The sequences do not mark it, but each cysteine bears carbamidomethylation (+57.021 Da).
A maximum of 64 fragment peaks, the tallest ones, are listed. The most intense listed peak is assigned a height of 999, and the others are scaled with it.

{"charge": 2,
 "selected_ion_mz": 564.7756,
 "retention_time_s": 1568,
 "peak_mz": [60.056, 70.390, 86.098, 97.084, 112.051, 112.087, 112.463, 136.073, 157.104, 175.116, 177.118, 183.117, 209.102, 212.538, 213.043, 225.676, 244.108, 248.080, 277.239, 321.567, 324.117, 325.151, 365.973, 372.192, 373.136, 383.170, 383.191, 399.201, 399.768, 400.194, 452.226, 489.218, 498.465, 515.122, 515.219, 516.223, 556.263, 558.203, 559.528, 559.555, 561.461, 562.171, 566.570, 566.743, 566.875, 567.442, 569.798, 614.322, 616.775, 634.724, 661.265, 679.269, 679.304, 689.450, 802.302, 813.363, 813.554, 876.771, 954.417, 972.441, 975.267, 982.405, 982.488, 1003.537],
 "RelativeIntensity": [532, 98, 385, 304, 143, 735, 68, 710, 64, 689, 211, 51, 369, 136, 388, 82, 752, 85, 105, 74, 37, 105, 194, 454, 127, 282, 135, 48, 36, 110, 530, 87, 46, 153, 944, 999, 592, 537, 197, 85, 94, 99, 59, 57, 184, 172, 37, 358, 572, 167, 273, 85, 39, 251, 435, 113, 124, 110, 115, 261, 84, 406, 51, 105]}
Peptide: RNEDYYLR (prob. 0.80)
Precursor neutral mass: 1127.537 Da
Peak labels: {"86.098": "L/I immonium", "112.087": "R-NH3 immonium", "136.073": "Y immonium", "175.116": "y1", "372.192": "a3", "383.170": "b3-NH3", "400.194": "b3", "515.219": "b4", "556.263": "prec-NH3++", "614.322": "y4", "661.265": "b5-NH3", "954.417": "b7", "972.441": "y7"}

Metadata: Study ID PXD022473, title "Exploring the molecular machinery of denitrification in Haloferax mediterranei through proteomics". Biological source: Haloferax mediterranei ATCC 33500. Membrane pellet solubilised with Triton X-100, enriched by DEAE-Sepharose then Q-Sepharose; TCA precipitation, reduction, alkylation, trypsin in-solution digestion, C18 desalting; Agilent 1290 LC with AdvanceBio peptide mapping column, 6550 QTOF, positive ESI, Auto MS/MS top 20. Conditions of this sample: strain: R-4 (ATCC 33500); material: membrane fraction (detergent micelles); genotype: wild type; treatment: anaerobic with 50 mM nitrate (denitrifying); time: 6 days anaerobic incubation; medium: 20% salt water with 0.5% yeast extract; extract: Triton X-100 solubilised membrane proteins; method: reversed-phase peptide LC, positive ESI QTOF, Auto MS/MS. Proteins were subjected to digestion with trypsin. Frag. method: CID.